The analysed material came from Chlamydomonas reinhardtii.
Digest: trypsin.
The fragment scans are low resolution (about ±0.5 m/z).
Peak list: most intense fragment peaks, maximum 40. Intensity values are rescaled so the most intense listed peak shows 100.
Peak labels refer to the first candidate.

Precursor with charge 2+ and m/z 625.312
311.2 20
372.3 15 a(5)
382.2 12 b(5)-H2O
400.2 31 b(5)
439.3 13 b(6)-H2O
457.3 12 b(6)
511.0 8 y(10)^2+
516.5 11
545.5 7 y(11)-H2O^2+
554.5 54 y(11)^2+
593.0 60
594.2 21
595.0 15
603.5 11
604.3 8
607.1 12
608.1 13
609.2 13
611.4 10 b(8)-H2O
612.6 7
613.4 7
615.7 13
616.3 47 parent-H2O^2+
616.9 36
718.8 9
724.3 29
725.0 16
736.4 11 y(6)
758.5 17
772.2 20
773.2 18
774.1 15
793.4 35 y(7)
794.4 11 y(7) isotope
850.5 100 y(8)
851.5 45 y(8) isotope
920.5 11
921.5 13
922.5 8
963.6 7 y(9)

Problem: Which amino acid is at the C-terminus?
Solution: Arginine, i.e. R.

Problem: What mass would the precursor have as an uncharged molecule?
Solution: The expression (m/z − 1.00728) × 2 evaluates to 1248.609 Da.

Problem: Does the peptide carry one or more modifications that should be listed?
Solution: No, nothing to report.

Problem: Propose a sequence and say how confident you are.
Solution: AASGLGGDPTFTR (0.99)

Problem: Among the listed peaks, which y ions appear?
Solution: y6, y7, y8, y9, y10 and y11.